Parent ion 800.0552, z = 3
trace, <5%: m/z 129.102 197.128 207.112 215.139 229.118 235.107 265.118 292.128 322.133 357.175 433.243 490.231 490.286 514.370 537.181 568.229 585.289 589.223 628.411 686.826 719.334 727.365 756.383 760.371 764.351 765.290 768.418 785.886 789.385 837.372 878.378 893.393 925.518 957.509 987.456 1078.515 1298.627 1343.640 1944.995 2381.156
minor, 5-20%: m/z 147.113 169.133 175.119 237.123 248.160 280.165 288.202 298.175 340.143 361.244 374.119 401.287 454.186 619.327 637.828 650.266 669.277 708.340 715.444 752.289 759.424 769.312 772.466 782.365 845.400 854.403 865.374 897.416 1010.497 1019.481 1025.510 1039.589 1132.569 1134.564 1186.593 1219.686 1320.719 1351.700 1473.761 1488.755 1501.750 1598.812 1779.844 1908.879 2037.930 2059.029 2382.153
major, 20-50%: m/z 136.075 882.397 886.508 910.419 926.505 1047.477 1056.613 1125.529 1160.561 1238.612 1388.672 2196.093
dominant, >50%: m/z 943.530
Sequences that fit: {"MAHNNTIQHLLDLYDEEITK": "99%"}
PTMs: none | Molecular formula: C104H164N28O35S | Theoretical neutral mass: 2397.1635 Da | Mass error: -8.2 ppm | Order not shown by the fragments: Y14-D15
Labelled peaks:
129.10: y1-H2O
136.08: Y immonium
147.11: y1
197.13: int. TI-H2O
215.14: int. TI
229.12: int. LD
248.16: y2
322.13: b3-H2O
340.14: b3
361.24: y3
374.12: int. DEE
454.19: b4
490.29: y4
537.18: int. YDEE
568.23: b5
619.33: y5
669.28: b6
756.38: y19^3
764.35: b7-H2O
782.37: b7
893.39: b8-NH3
897.42: y7
910.42: b8
1010.50: y8
1019.48: a9
1047.48: b9
1125.53: y9
1132.57: a10
1160.56: b10
1238.61: y10
1351.70: y11
1388.67: b12
1473.76: a13
1488.76: y12
1501.75: b13
1598.81: y13-H2O
1779.84: b15
1908.88: b16
1945.00: y16
2037.93: b17
2059.03: y17
2196.09: y18

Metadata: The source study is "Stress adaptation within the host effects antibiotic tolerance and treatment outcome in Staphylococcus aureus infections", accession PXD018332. The analysed material came from Staphylococcus aureus. The study asks how host-mediated stress (acidic pH, neutrophils, murine abscesses) and antibiotic treatment promote antibiotic-tolerant persisters in Staphylococcus aureus. Proteomics of insoluble protein fractions was used to link protein aggregation with dormancy and regrowth. Insoluble protein fraction digested with trypsin by microwave-assisted digestion (60°C, 30 min), dried, dissolved in 0.1% formic acid; nanoAcquity UPLC coupled to Q Exactive, HCD fragmentation. Conditions of this sample: extract: insoluble protein fraction, trypsin digest. The digesting enzyme was trypsin. Run on Q Exactive.